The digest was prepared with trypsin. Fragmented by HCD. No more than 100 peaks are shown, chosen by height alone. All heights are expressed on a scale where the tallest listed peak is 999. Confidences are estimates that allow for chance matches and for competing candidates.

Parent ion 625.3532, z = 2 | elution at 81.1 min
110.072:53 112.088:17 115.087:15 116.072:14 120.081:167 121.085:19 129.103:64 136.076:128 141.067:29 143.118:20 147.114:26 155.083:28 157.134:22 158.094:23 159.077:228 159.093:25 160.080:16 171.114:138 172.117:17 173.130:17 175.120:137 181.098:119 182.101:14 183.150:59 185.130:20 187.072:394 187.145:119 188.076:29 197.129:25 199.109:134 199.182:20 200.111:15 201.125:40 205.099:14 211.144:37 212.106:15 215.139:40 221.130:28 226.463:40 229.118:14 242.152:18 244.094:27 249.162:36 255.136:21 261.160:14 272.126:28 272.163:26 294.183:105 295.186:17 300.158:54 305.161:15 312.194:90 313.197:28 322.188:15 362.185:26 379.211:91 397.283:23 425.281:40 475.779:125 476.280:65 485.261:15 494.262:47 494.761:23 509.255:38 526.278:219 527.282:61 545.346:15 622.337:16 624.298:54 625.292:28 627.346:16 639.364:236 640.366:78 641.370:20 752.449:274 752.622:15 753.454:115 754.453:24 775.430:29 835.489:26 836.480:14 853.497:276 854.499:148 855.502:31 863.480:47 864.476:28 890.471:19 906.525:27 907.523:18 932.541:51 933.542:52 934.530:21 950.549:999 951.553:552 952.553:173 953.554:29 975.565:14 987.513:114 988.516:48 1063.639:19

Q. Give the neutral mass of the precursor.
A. 1248.692 Da. Working: subtract the proton mass 1.00728 from the m/z, then multiply by 2.

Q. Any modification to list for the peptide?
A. No, there is none to report.

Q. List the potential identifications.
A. DALPTLLFGFR
Match confidence: almost certain
Alternative assignments: nothing close

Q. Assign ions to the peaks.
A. 175.120 = y1; 322.188 = y2; 379.211 = y3; 526.278 = y4; 639.364 = y5; 752.449 = y6; 853.497 = y7; 950.549 = y8; 475.779 = y8++; 1063.639 = y9; 187.072 = b2; 300.158 = b3; 158.094 = y1-NH3; 305.161 = y2-NH3; 362.185 = y3-NH3; 509.255 = y4-NH3; 622.337 = y5-NH3; 835.489 = y7-H2O; 932.541 = y8-H2O; 159.077 = a2; 272.163 = a3; 157.134 = int(AL-CO); 171.114 = int(PT-CO); 181.098 = int(PT-H2O); 183.150 = int(LP-CO); 185.130 = int(AL); 187.145 = int(TL-CO); 197.129 = int(TL-H2O); 199.109 = int(PT); 205.099 = int(FG); 211.144 = int(LP); 215.139 = int(TL); 261.160 = int(LF); 294.183 = int(LPT-H2O); 312.194 = int(LPT); 425.281 = int(LPTL); 112.088 = immonium R-NH3; 120.081 = immonium F; 121.085 = immonium F isotope; 160.080 = a2 isotope; 172.117 = int(PT-CO) isotope; 182.101 = int(PT-H2O) isotope; 188.076 = b2 isotope; 200.111 = int(PT) isotope; 295.186 = int(LPT-H2O) isotope; 313.197 = int(LPT) isotope; 476.280 = y8++ isotope; 527.282 = y4 isotope; 640.366 = y5 isotope; 641.370 = y5 2nd isotope; 753.454 = y6 isotope; 754.453 = y6 2nd isotope; 854.499 = y7 isotope; 855.502 = y7 2nd isotope; 933.542 = y8-H2O isotope; 951.553 = y8 isotope; 952.553 = y8 2nd isotope; 953.554 = y8 3rd isotope

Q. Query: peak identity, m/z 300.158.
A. That's b3 at m/z 300.158, in other words the first 3 residues (DAL), charge 1+.

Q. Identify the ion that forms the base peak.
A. The identity of the m/z 950.549 peak is y8: the last 8 residues (PTLLFGFR), charge 1+.